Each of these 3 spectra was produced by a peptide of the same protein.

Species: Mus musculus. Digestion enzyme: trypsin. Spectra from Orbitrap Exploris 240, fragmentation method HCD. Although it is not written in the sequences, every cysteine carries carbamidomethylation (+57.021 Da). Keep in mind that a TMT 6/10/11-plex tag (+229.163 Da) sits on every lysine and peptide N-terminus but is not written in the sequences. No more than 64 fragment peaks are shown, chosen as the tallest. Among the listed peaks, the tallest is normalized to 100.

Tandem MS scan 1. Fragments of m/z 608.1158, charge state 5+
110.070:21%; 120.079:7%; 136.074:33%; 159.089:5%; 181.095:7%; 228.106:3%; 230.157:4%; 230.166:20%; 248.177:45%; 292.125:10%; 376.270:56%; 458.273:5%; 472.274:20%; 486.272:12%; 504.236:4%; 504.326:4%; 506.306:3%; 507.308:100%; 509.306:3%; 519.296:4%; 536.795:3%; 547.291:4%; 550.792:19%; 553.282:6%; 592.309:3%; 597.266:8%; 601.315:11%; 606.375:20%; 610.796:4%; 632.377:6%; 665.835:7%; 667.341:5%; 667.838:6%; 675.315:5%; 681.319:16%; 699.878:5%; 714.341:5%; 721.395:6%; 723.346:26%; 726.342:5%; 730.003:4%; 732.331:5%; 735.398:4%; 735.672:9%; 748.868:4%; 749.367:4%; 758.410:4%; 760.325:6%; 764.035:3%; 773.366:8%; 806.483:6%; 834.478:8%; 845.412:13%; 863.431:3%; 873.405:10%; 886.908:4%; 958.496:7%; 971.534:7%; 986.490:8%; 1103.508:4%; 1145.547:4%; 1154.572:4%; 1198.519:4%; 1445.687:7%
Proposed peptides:
* YQLSIHETEDPNDNRYLLVMK (confident, 99%)
Assignments:
507.308	y2
376.270	y1
136.074	Imm-Y
723.346	b10^2+
110.070	Imm-H
606.375	y3
230.166	cleaved tag
550.792	b7^2+
681.319	b15^3+
486.272	b6^2+
601.315	b8^2+
735.672	b16^3+
834.478	b5
773.366	b17^3+
597.266	internal PNDNR
971.534	b6
1445.687	b10
665.835	b9^2+
721.395	b4
760.325	internal PNDNRY
806.483	a5
714.341	b10-H2O^2+
547.291	internal NRYL
592.309	b8-H2O^2+

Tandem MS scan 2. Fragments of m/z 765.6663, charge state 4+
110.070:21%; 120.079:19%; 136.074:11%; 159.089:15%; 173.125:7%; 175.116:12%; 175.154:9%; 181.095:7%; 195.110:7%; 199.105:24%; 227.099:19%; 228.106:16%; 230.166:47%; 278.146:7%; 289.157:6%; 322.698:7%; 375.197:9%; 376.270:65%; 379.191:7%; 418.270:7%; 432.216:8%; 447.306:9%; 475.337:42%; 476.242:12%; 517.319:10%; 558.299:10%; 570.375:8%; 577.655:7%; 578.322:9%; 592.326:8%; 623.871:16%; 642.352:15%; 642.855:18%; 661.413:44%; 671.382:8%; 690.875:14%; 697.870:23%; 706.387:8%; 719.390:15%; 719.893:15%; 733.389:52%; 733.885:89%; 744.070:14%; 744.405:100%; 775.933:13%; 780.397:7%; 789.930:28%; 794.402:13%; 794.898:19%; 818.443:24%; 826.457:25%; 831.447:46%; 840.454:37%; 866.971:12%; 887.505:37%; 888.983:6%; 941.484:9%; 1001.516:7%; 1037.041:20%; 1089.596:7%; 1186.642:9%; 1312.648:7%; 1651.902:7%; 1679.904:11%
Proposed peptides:
* AQEILARDGPNALTPPPTTPEWVK (confident, 99%)
Assignments:
733.885	b12^2+ M+1
376.270	y1
733.389	b12^2+
230.166	cleaved tag
831.447	b14-H2O^2+
661.413	y3
475.337	y2
887.505	y5
840.454	b14^2+
789.930	b13^2+
697.870	b11^2+
642.855	y9^2+ M+1
642.352	y9^2+
159.089	Imm-W
690.875	y10^2+
1679.904	b14
558.299	b3
1186.642	y8
592.326	b9^2+
671.382	b4
322.698	y3-NH3^2+
1089.596	y7
1651.902	a14
888.983	b15^2+

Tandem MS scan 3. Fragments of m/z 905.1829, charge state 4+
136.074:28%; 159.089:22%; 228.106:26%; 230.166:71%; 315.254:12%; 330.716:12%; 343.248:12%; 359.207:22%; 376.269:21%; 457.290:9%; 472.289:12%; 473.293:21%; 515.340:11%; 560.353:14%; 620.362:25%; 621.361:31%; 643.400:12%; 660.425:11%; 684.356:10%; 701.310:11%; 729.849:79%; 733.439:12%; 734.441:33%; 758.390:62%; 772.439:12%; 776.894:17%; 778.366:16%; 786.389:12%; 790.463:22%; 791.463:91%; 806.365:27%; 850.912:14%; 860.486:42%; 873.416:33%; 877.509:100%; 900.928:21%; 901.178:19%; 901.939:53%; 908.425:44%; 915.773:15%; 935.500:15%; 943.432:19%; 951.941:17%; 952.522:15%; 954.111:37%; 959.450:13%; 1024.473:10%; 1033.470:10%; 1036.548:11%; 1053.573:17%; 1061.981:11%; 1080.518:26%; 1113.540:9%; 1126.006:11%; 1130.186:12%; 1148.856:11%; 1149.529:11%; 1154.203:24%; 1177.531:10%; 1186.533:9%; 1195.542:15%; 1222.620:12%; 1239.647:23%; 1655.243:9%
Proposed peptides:
* LNWDDRTVNDLEDSYGQQWTYEQRK (confident, 99%)
Assignments:
729.849	b10^2+
230.166	cleaved tag
758.390	b4
901.939	y12^2+
908.425	b13^2+
954.111	y21^3+
873.416	b5
136.074	Imm-Y
1080.518	y15^2+
1239.647	y7
159.089	Imm-W
900.928	p-NH3^4+
376.269	y1
943.432	b14-NH3^2+
901.178	p-NH3^4+ M+1
951.941	b14^2+
776.894	y10^2+
1053.573	y6
915.773	y20^3+
952.522	y5
935.500	y5-NH3
850.912	b12^2+
959.450	y13^2+
772.439	y4-NH3
315.254	a1
1222.620	y7-NH3
643.400	y3-NH3
343.248	b1
786.389	b11^2+
330.716	y3^2+
515.340	y2-NH3
1036.548	y6-NH3
1061.981	b16^2+
1126.006	b17^2+
660.425	y3
1024.473	b15-H2O^2+
1033.470	b15^2+
684.356	y8^2+
457.290	b2
1186.533	y17-NH3^2+
1113.540	b7-NH3

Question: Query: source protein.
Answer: Sodium/potassium-transporting ATPase subunit alpha-3 (Atp1a3, Q6PIC6).

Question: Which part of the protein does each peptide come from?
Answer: AQEILARDGPNALTPPPTTPEWVK (58-81), YQLSIHETEDPNDNRYLLVMK (478-498), LNWDDRTVNDLEDSYGQQWTYEQRK (878-902).

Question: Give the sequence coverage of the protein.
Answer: The sequence coverage is 70 of 1013 residues, equal to 7%.